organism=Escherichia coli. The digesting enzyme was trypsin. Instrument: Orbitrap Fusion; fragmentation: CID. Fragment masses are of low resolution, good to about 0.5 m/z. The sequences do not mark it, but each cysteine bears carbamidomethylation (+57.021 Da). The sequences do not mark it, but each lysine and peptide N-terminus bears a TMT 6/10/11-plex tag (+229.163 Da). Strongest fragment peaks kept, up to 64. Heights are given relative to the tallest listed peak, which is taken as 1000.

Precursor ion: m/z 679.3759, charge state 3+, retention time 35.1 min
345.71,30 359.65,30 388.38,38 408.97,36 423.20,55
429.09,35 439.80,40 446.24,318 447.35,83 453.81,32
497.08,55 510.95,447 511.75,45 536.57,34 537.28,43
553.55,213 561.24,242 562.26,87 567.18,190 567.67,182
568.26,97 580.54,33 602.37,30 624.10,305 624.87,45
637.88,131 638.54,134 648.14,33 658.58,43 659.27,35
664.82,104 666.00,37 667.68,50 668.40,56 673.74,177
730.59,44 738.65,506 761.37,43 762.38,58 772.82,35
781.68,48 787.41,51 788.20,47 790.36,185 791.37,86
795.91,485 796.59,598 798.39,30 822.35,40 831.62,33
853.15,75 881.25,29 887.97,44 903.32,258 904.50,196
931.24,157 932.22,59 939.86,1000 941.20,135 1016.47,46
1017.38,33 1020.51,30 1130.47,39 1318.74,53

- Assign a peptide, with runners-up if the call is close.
  KMGMNIINDDITGR, high, 99%

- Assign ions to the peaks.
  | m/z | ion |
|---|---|
| 359.65 | b(2)++ |
| 388.38 | b(3)++ |
| 446.24 | y(4) |
| 447.35 | y(4) isotope |
| 453.81 | b(4)++ |
| 510.95 | b(5)++ |
| 561.24 | y(5) |
| 562.26 | y(5) isotope |
| 567.18 | b(6)++ |
| 624.10 | b(7)++ |
| 659.27 | y(6)-NH3 |
| 673.74 | parent-H2O+++ |
| 738.65 | b(9)++ |
| 790.36 | y(7) |
| 791.37 | y(7) isotope |
| 795.91 | b(10)++ |
| 903.32 | y(8) |
| 931.24 | b(13)++ |
| 1016.47 | y(9) |
| 1017.38 | y(9) isotope |
| 1020.51 | b(5) |
| 1130.47 | y(10) |
| 1318.74 | y(12) |

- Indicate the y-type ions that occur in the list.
  y4, y5, y7, y8, y9, y10 and y12.

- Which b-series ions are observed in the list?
  b2, b3, b4, b5, b6, b7, b9, b10 and b13.

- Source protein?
  Protein/nucleic acid deglycase HchA (hchA, Q8XB78), residues 237 to 250.